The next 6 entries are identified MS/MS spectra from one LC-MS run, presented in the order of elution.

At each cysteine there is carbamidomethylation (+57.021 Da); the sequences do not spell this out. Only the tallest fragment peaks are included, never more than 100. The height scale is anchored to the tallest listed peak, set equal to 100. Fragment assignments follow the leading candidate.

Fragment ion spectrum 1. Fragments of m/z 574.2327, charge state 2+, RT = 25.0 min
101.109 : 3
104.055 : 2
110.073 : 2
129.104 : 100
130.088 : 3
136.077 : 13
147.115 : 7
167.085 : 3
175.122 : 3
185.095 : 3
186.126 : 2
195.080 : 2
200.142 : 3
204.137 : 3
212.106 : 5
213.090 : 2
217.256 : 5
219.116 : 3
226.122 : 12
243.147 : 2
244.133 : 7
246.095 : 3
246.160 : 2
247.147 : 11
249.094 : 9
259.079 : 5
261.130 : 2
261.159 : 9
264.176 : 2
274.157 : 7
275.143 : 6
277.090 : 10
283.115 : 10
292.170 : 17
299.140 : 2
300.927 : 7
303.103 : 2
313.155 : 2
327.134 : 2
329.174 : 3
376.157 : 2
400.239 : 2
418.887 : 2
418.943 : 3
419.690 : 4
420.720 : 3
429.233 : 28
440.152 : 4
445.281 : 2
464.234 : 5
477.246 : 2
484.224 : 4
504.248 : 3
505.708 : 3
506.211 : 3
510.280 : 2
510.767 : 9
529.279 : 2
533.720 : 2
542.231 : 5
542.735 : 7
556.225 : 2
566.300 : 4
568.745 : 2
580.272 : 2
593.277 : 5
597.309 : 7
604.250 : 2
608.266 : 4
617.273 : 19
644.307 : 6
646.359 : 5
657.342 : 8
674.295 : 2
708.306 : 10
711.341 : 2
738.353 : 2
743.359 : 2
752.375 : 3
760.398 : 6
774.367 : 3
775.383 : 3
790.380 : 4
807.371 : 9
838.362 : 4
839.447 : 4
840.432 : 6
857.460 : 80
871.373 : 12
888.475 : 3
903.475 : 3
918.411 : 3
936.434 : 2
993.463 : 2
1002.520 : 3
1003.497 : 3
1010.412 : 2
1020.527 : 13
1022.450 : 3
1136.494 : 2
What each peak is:
mz,ion
175.122,y(1) +R
246.160,y(2) +A
464.234,y(4) +AM[Oxidation]
593.277,y(5) +E
708.306,y(6) +D
871.373,y(7) +Y
277.090,b(2) +M[Oxidation]E
440.152,b(3) +Y
529.279,y(5)-CH4SO
644.307,y(6)-CH4SO
807.371,y(7)-CH4SO
213.090,b(2)-CH4SO
259.079,b(2)-H2O
376.157,b(3)-CH4SO
249.094,a(2)
542.231,prec-CH4SO++
104.055,imm. M
136.077,imm. Y
542.735,prec-CH4SO++ 13C
Likeliest peptide: M[Oxidation]EYDEAM[Oxidation]AR (0.90)

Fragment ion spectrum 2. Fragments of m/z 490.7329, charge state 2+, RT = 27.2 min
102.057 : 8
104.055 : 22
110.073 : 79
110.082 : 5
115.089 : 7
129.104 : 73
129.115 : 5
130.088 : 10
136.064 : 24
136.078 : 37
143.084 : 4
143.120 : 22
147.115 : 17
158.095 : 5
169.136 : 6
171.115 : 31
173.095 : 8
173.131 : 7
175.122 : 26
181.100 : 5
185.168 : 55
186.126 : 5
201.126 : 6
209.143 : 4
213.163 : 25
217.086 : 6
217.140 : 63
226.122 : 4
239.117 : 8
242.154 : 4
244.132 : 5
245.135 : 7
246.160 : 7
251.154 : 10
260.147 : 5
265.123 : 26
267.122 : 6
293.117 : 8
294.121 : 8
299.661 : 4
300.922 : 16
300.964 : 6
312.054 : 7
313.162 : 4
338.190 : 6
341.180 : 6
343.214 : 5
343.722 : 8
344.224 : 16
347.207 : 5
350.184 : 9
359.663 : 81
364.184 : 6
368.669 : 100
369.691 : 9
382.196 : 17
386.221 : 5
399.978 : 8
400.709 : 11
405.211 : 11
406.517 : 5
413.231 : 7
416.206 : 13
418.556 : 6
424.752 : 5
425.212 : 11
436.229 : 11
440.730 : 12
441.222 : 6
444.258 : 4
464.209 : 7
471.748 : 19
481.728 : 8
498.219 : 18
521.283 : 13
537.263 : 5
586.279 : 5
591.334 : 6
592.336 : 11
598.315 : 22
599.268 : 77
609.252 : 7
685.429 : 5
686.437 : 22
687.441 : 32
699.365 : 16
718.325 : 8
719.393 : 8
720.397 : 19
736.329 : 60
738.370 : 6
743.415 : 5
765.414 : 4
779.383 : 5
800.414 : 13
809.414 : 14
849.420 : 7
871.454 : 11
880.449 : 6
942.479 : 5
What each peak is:
mz,ion
175.122,y(1) +R
338.190,y(2) +Y
498.219,y(3) +C
599.268,y(4) +T
736.329,y(5) +H
368.669,y(5)++
849.420,y(6) +L
425.212,y(6)++
245.135,b(2) +ML
382.196,b(3) +H
158.095,y(1)-NH3
718.325,y(5)-H2O
359.663,y(5)-H2O++
416.206,y(6)-H2O++
364.184,b(3)-H2O
217.140,a(2)
481.728,prec-H2O++
239.117,internal HT
251.154,internal LH
104.055,imm. M
110.073,imm. H
129.115,imm. R
136.078,imm. Y
Likeliest peptide: MLHTCYR (0.95)

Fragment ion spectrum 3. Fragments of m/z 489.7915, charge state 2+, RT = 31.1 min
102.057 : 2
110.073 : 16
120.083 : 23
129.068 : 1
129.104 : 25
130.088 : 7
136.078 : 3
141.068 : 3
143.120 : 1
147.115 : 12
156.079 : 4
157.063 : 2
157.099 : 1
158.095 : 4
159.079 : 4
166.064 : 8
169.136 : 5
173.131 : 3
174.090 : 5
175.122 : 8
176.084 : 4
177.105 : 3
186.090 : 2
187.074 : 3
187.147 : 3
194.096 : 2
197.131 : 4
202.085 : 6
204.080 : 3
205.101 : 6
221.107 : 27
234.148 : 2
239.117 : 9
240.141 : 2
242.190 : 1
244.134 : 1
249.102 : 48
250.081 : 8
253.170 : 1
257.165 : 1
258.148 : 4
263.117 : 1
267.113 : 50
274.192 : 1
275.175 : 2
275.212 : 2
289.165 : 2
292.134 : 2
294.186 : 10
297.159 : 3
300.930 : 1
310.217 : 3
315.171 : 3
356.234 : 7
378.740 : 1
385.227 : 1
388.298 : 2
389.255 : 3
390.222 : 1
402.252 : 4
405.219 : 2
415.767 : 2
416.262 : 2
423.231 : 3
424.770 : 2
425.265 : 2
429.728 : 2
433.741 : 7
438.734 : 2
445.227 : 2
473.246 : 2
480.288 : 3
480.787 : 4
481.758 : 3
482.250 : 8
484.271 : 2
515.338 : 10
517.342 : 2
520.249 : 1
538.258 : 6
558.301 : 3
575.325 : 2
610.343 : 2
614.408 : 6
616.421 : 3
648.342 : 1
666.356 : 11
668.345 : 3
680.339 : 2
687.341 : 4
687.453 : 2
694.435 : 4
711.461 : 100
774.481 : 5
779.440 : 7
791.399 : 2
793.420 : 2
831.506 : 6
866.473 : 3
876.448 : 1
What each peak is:
mz,ion
147.115,y(1) +K
275.212,y(2) +K
388.298,y(3) +I
517.342,y(4) +E
687.453,y(6) +AV
774.481,y(7) +S
831.506,y(8) +G
205.101,b(2) +FG
292.134,b(3) +S
129.104,y(1)-H2O
130.088,y(1)-NH3
378.740,y(7)-H2O++
177.105,a(2)
480.787,prec-H2O++
102.057,imm. E
120.083,imm. F
Likeliest peptide: FGSAVEIKK (0.90); else EHPVLLNR via the M+1 peak (0.05)
More than one peptide fits the precursor and some of the fragments.
Probable second peptide in the scan: NSIKDEFK (2+), giving b(2) 202.085, y(2) 294.186, b(3) 315.171, y(3) 423.231, y(4) 538.258, b(5) 558.301, y(5) 666.356, b(6) 687.341, y(6) 779.440, y(7) 866.473

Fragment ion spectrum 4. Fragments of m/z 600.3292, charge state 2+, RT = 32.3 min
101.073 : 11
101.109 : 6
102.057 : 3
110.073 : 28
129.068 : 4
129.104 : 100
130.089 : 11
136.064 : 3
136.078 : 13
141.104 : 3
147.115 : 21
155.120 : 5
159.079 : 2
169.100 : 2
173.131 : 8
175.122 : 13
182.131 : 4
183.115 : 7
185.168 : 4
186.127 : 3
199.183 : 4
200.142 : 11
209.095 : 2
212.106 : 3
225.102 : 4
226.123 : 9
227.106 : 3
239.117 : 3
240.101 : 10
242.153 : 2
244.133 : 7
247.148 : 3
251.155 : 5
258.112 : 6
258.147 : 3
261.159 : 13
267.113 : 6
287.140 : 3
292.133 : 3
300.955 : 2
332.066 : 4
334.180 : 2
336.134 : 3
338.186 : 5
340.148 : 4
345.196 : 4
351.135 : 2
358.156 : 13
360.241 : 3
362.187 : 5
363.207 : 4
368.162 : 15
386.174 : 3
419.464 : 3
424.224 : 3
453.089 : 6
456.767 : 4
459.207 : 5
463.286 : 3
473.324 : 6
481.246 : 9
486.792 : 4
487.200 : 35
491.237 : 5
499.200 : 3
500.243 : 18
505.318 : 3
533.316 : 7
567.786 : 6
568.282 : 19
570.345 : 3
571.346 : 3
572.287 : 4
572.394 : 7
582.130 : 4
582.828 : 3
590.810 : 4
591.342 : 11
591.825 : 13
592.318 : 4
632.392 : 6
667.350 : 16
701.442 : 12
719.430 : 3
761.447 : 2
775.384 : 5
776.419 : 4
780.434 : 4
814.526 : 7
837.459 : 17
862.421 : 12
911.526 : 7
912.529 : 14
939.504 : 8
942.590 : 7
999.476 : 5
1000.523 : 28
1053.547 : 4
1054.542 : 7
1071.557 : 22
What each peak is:
mz,ion
147.115,y(1) +K
261.159,y(2) +N
424.224,y(3) +Y
481.246,y(4) +G
568.282,y(5) +S
667.350,y(6) +V
334.180,y(6)++
780.434,y(7) +I
837.459,y(8) +G
1000.523,y(9) +Y
1071.557,y(10) +A
200.142,b(2) +KA
363.207,b(3) +Y
533.316,b(5) +GI
632.392,b(6) +V
939.504,b(9) +SGY
1053.547,b(10) +N
129.104,y(1)-H2O
130.089,y(1)-NH3
244.133,y(2)-NH3
1054.542,y(10)-NH3
182.131,b(2)-H2O
183.115,b(2)-NH3
345.196,b(3)-H2O
101.109,a(1)
505.318,a(5)
591.825,prec-NH3++
292.133,internal AYG
136.078,imm. Y
Likeliest peptide: KAYGIVSGYNK (0.90)

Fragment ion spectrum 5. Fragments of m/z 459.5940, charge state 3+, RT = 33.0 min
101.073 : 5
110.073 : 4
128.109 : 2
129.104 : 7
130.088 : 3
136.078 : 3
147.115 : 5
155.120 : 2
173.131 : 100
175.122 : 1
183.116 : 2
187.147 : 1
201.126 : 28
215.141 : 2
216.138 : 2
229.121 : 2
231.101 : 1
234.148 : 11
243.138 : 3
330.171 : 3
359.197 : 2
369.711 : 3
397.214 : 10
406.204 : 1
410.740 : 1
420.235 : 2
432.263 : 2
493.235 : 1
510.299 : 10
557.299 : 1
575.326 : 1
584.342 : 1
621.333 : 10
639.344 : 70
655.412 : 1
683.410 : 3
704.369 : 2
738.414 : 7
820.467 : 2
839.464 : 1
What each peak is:
mz,ion
147.115,y(1) +K
359.197,y(3) +PD
557.299,y(5) +PT
584.342,b(4)
683.410,b(5) +V
820.467,b(6) +H
410.740,b(6)++
129.104,y(1)-H2O
130.088,y(1)-NH3
655.412,a(5)
101.073,imm. Q
110.073,imm. H
Likeliest peptide: RIQWVHPTPDK (0.90)

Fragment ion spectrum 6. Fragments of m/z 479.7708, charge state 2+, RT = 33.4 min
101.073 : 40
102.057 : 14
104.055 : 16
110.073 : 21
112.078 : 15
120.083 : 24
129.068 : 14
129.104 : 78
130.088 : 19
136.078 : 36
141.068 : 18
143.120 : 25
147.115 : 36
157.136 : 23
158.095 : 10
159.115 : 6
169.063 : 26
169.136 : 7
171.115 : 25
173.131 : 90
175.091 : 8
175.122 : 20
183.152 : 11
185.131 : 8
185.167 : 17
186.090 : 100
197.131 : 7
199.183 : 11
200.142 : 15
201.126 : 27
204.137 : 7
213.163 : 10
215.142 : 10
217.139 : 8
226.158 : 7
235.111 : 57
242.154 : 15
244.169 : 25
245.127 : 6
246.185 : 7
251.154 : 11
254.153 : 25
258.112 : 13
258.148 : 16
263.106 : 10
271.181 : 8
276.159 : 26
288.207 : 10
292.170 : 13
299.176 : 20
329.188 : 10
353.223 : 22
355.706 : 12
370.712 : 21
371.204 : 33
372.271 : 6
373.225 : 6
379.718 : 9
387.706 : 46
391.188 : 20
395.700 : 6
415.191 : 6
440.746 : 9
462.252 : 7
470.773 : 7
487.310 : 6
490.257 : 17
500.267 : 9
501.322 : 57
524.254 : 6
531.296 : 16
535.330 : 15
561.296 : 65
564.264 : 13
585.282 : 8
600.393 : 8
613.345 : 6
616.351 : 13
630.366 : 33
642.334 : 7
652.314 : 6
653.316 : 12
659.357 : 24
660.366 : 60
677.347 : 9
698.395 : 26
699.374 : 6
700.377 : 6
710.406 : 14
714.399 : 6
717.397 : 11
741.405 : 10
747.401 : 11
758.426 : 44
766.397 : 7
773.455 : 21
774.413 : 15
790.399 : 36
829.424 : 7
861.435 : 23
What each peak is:
mz,ion
147.115,y(1) +K
276.159,y(2) +E
391.188,y(3) +D
490.257,y(4) +V
561.296,y(5) +A
660.366,y(6) +V
773.455,y(7) +I
186.090,b(2) +AN
299.176,b(3) +I
129.104,y(1)-H2O
130.088,y(1)-NH3
258.148,y(2)-H2O
169.063,b(2)-NH3
158.095,a(2)
271.181,a(3)
415.191,internal AVDE
102.057,imm. E
Likeliest peptide: ANIVAVDEK (0.99)

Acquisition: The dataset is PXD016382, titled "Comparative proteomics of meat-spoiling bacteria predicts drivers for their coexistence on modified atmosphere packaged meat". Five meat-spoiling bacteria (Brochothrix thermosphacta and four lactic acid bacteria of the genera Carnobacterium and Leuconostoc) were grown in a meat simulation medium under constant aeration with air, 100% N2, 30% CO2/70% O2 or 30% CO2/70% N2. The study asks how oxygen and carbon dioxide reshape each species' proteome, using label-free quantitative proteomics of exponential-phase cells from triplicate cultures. Experimental condition: material: bacterial cells; medium: meat simulation medium; time: exponential growth phase. Cleavage enzyme: trypsin. Acquisition details: instrument Q Exactive HF-X, fragmentation HCD.